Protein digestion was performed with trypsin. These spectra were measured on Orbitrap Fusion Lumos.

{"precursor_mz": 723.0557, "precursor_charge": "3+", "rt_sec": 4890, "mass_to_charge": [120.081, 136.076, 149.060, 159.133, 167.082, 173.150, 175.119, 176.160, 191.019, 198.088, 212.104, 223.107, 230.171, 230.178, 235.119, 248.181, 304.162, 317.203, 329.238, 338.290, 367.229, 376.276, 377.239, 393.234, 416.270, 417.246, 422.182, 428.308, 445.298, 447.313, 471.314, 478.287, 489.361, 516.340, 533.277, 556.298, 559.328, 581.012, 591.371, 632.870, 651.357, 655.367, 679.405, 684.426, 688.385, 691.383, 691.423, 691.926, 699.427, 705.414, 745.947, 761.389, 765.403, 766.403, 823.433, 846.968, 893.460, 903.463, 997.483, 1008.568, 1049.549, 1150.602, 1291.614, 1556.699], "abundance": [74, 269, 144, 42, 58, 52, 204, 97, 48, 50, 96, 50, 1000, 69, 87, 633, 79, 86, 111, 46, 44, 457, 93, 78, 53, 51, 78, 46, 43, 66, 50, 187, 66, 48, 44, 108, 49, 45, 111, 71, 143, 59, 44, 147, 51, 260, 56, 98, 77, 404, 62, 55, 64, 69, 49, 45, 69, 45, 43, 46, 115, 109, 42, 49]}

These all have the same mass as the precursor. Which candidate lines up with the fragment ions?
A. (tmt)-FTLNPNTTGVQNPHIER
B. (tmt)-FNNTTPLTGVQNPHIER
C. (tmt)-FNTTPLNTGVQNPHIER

It is A, (tmt)-FTLNPNTTGVQNPHIER. The counts of b and y ions that match are 12 for A, 9 for B and 9 for C.

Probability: 99%
Peak assignments: 120.081 = immonium F, 175.119 = y1, 230.171 = whole tag, 304.162 = y2, 377.239 = b1, 417.246 = y3, 478.287 = b2, 591.371 = b3, 651.357 = y5, 688.385 = b4-17, 705.414 = b4, 765.403 = y6, 893.460 = y7, 1049.549 = y9, 1150.602 = y10